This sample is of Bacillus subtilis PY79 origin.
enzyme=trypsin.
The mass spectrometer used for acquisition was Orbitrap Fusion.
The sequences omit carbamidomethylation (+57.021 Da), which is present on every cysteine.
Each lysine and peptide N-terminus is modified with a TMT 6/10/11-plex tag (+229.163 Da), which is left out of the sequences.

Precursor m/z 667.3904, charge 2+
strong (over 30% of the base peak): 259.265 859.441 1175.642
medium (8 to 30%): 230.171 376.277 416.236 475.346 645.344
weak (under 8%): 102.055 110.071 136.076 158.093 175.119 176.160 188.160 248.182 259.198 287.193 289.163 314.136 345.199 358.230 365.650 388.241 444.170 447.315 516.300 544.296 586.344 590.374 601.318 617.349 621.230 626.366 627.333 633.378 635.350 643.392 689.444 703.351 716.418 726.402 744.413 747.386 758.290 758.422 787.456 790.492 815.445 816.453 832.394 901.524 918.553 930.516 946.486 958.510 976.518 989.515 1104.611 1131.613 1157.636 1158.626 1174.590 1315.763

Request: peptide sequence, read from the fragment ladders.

Precursor neutral mass is 1332.766 Da (m/z 667.3904, charge state 2+).

The y-ion series, read from the C-terminus, with a start of 19.018 (water plus a proton):
y1 376.277: +357.259 = K(+229.16)
y2 475.346: +99.069 = V
y3 590.374: +115.028 = D
y4 689.444: +99.070 = V
y5 790.492: +101.048 = T
y6 918.553: +128.061 = Q
Beyond the last y ion, up to the whole peptide (MH+): 415.22 = perhaps A + D, or E + G, after taking off the terminal +229.16 (order unknown)

Take a proton (1.007) as the start and read the b series from the N-terminus:
b1 287.193: +286.186 = G with the terminal +229.16
b2 416.236: +129.043 = E
b3 544.296: +128.060 = Q
b4 645.344: +101.048 = T
b5 744.413: +99.069 = V
b6 859.441: +115.028 = D
b7 958.510: +99.069 = V
Remaining mass between the last b ion and MH+ - H2O: 357.25 = K(+229.16)

Record: peptide GEQTVDVK, matched; mass 1332.765 Da, calculated.

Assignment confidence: confident
Ions assigned: imm E (102.055) | cleaved tag (230.171) | a(1) (259.198) | b(1) (287.193) | y(1) (376.277) | a(2) (388.241) | b(2) (416.236) | y(2) (475.346) | a(3) (516.300) | b(3) (544.296) | y(3) (590.374) | a(4) (617.349) | b(4)-H2O (627.333) | b(4) (645.344) | y(4) (689.444) | a(5) (716.418) | b(5)-H2O (726.402) | b(5) (744.413) | y(5) (790.492) | b(6) (859.441) | y(6)-NH3 (901.524) | y(6) (918.553) | a(7) (930.516) | b(7) (958.510)